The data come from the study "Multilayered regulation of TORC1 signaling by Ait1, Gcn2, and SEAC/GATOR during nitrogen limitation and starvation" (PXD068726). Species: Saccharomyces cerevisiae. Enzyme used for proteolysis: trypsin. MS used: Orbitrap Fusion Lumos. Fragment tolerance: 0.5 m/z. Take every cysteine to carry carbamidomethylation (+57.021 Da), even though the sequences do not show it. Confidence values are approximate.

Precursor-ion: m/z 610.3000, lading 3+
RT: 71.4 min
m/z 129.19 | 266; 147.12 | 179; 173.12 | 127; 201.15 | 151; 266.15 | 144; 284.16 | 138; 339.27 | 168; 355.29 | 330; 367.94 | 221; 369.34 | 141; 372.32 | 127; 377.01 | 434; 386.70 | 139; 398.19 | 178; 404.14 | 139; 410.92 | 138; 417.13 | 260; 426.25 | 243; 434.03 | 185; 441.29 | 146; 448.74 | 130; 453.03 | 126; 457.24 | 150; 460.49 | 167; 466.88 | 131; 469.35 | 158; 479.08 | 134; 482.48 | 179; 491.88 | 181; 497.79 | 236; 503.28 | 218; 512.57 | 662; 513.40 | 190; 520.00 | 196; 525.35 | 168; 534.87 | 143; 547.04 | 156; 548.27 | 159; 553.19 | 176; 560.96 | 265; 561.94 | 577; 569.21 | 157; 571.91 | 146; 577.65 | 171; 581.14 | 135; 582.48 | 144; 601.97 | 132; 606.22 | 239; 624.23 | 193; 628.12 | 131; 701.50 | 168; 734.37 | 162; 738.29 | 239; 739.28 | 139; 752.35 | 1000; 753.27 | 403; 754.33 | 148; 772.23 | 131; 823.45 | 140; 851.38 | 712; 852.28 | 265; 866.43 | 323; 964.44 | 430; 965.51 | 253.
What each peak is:
147.12 → y1
284.16 → y2
355.29 → y3
469.35 → y4
752.35 → y7
624.23 → b5
738.29 → b6
851.38 → b7
426.25 → b7(2+)
964.44 → b8
561.94 → b15(3+)
266.15 → y2-H2O
734.37 → y7-H2O
606.22 → b5-H2O
866.43 → b8-H3PO4
129.19 → a1 or y1-H2O
377.01 → y7(2+) or b7-H3PO4(2+)
577.65 → prec-H3PO4(3+)
739.28 → b6 isotope
753.27 → y7 isotope
852.28 → b7 isotope
965.51 → b8 isotope
What it could be:
- RAS(ph)NDNLLIPGENAHK, 0.99
Modified residues: phosphorylation on S3 | Mass error: +8.4 ppm | Backbone bonds with an ion: 9 of 15 | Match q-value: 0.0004 | Precursor neutral mass: 1827.878 Da